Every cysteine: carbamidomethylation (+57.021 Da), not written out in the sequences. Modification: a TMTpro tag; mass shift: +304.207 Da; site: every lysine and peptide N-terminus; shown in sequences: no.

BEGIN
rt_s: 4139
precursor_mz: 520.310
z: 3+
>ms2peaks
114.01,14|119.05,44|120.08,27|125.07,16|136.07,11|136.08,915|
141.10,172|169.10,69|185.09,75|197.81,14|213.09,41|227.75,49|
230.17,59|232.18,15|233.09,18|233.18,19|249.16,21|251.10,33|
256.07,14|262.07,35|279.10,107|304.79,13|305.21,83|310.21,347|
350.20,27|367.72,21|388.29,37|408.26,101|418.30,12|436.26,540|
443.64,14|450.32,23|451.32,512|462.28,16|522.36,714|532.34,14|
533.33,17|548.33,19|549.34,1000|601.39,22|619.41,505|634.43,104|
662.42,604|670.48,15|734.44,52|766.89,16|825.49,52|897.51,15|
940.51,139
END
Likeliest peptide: MLIYDPAK
Assignment confidence: near certain, 99%
Modified residues: only the fixed ones
Share of listed intensity explained: 91%
Cleavages seen: 7 of 7
Protein match: Cyclin-dependent kinase 1 (CDK1, P06493)
Taxon: Homo sapiens
Observed mass: 1557.908 Da
Residues whose order the peaks leave open: none
Fragment assignments: 451.32 (y1); 522.36 (y2); 619.41 (y3); 310.21 (y3++); 734.44 (y4); 367.72 (y4++); 897.51 (y5); 436.26 (b1); 549.34 (b2); 662.42 (b3); 825.49 (b4); 940.51 (b5); 408.26 (a1); 634.43 (a3); 141.10 (int(PA-CO)); 169.10 (int(PA)); 185.09 (int(DP-CO)); 213.09 (int(DP)); 251.10 (int(YD-CO)); 279.10 (int(YD)); 136.08 (imm(Y)); 305.21 (whole tag)

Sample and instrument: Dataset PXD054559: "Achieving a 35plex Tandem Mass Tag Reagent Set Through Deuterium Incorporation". Sample origin: Homo sapiens. Recorded for this sample: material: cells. The proteins were cleaved with trypsin. Fragmentation used: HCD.